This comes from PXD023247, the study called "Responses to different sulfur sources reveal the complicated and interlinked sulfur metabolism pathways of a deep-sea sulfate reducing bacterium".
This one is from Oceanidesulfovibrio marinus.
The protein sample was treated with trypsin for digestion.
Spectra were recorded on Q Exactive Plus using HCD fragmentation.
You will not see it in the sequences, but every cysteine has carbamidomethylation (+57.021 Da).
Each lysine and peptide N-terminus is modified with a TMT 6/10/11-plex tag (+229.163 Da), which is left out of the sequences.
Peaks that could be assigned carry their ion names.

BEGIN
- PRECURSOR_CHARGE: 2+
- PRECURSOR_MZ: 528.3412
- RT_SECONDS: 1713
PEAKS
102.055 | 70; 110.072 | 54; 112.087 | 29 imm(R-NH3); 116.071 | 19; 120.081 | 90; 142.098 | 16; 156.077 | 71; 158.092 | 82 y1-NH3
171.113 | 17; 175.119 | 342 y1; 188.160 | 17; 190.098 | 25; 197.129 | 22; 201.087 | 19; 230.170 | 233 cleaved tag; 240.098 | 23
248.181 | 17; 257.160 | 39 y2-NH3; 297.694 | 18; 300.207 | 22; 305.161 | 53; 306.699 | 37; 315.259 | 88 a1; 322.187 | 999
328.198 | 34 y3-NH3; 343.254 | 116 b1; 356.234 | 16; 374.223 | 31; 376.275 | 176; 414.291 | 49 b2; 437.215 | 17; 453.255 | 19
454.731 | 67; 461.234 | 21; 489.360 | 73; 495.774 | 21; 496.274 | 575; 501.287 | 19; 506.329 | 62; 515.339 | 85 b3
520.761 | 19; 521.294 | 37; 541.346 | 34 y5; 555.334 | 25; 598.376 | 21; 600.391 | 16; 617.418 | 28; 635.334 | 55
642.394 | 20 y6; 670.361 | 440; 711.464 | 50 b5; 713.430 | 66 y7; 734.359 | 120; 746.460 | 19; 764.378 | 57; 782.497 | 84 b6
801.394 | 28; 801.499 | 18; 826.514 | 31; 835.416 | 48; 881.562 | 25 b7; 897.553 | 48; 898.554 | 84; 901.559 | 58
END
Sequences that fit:
- LATPVAVR - 0.99
Formula: C45[13C]4H87N12[15N]O12
Monoisotopic mass: 1054.6702 Da
Mass error: -2.2 ppm
Intensity explained: 26%
Cleavages seen: 6 of 7
Observed mass: 1054.668 Da